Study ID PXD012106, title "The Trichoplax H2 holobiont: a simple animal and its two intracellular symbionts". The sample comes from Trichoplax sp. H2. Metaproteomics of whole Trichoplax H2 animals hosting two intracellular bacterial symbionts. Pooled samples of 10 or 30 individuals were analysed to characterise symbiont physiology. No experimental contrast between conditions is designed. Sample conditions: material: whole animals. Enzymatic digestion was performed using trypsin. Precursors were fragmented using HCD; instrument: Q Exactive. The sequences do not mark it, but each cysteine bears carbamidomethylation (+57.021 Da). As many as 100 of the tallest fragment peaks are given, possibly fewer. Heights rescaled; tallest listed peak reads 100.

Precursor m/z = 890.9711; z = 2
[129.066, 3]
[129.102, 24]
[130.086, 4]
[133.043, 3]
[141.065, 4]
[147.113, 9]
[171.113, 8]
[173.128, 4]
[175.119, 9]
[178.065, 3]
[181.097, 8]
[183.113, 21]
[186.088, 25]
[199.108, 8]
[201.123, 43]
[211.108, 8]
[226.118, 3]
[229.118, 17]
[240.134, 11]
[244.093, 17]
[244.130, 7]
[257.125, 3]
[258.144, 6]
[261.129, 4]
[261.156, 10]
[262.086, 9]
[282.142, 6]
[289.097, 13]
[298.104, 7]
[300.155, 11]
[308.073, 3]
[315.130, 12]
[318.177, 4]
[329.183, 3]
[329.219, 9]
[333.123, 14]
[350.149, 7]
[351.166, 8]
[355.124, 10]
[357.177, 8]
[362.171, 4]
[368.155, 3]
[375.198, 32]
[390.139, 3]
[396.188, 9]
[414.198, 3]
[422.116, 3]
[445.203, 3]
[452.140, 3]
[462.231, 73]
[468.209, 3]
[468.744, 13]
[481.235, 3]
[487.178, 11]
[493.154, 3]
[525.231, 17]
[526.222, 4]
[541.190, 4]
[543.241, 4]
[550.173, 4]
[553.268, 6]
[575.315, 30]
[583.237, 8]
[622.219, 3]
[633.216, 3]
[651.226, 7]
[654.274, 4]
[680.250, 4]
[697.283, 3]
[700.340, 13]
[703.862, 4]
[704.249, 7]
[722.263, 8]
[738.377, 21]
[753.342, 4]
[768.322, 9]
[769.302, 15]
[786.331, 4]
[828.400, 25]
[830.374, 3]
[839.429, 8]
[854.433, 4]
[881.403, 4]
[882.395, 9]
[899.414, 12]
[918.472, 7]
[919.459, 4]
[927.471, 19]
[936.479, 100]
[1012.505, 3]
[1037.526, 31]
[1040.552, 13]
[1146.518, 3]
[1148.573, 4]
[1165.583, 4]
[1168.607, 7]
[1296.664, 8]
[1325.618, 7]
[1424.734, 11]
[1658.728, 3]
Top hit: LSGVQQQLVQFNTYR (firm)
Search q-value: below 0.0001; Protein match: Spectrin beta chain (TRIADDRAFT_32414, B3SAT8); Position in protein: 310-324; Order not fixed by the main ion series: L1-S2, N12-Y14
Identified fragments: {"a2": 173.128, "y1": 175.119, "b2-H2O": 183.113, "b2": 201.123, "b3-H2O": 240.134, "b3": 258.144, "y4": 553.268, "y5": 700.340, "y11-H2O++": 703.862, "y6": 828.400, "y7": 927.471, "y8": 1040.552, "y9": 1168.607, "y10": 1296.664, "y11": 1424.734}
Probably mixed in: EVANEGDALIAGGM(ox)CQTPTYLSGGNK, charge 3, m/z 890.41; its peaks: y1 147.113, b2 229.118, y2 261.156, b3 300.155, y3 318.177, y4 375.198, b4 414.198, y5 462.231, b5 543.241, y6 575.315, y7 738.377, b8 786.331, y8 839.429, b9 899.414, y9 936.479, y10 1037.526, y11 1165.583, y12 1325.618